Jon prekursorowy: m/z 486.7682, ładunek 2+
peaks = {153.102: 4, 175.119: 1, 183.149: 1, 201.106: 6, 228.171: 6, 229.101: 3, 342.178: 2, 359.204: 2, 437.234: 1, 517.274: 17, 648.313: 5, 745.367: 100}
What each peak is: 175.12 -> y1 +R | 359.20 -> y3 +PS | 517.27 -> y5 +SA | 648.31 -> y6 +M | 745.37 -> y7 +P | 437.23 -> y8++ +K | 228.17 -> b2 +VK | 342.18 -> y3-NH3 | 201.11 -> internal PM-CO | 229.10 -> internal PM
Peptide: VKPMSAPSR (confident)
PTMs: none
Precursor mass error: -0.4 ppm
Share of listed intensity explained: 97%
Bonds covered: 6 of 8
From protein: Microtubule-associated protein 4 (Map4, P27546)
Residues: 862-870
Species: Mus musculus
Observed mass: 971.522 Da

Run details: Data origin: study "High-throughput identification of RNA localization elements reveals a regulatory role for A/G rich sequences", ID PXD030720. The sample is from Mus musculus. The sample: material: RNA pull-down eluate from differentiated neuronal cell lysate; extract: desthiobiotinylated RNA affinity purification. The peptides come from proteins digested with trypsin. Acquisition instrument: Q Exactive HF. Charge deconvolution was applied to those fragments whose charge was readable.